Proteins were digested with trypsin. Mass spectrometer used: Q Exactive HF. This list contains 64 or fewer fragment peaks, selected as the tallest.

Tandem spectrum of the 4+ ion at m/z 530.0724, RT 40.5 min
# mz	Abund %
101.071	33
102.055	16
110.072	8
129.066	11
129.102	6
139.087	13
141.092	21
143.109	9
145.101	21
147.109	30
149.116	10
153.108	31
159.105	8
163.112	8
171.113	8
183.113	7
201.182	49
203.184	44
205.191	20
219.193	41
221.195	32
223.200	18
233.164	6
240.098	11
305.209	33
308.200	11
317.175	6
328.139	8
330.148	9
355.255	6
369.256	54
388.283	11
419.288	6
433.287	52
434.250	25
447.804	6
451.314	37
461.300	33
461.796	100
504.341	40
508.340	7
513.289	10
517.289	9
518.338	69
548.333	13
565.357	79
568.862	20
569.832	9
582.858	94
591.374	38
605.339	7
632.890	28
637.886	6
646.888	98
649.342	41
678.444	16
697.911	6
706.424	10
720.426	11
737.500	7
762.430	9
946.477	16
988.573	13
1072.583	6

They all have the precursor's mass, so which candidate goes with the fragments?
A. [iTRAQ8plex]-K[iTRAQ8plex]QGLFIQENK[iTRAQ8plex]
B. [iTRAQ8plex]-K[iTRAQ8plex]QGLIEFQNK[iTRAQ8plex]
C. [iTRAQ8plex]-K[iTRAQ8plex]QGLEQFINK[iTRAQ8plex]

Answer: C ([iTRAQ8plex]-K[iTRAQ8plex]QGLEQFINK[iTRAQ8plex]). Compare the matched b and y ions: 7 for A, 7 for B and 11 for C.

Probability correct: 99%
Peaks accounted for:
imm. Q 101.071
imm. E 102.055
int(GL) 171.113
cleaved tag 305.209
b1++ 369.256
b2++ 433.287
y1+ 451.314
b3++ 461.796
b4++ 518.338
y2-NH3+ 548.333
y2+ 565.357
b5++ 582.858
b6-H2O++ 637.886
b6++ 646.888
y3+ 678.444
prec+++ 706.424
b7++ 720.426
b1+ 737.500